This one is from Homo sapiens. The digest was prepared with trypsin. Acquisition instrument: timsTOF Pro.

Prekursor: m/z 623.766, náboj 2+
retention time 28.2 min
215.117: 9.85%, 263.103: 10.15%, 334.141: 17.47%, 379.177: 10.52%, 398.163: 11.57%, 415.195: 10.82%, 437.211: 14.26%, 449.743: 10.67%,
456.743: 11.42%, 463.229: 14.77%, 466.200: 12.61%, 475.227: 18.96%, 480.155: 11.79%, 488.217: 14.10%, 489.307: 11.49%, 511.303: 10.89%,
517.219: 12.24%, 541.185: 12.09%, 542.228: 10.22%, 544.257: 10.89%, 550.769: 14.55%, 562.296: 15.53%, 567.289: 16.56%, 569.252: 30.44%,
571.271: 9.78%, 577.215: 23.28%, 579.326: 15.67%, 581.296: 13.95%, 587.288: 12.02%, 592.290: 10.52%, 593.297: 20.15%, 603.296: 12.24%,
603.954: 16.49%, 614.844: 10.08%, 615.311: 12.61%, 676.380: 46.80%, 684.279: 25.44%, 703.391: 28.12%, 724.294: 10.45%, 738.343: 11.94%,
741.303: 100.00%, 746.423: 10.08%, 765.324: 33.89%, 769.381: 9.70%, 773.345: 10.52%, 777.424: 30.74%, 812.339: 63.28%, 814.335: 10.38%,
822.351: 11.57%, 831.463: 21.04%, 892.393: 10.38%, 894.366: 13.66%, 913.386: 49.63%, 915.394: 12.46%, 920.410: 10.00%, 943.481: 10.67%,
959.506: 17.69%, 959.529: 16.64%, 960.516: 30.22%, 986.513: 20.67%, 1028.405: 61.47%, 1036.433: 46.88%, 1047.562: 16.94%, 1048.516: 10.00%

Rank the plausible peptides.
{"AFDTAGN[Deamidated]GYC[Propionamide]R": "confident, 99%"}

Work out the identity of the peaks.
[(334.141, "b3"), (398.163, "y7-NH3++"), (488.217, "b5-H2O"), (569.252, "y4"), (684.279, "y5"), (741.303, "y6"), (812.339, "y7"), (913.386, "y8"), (1028.405, "y9")]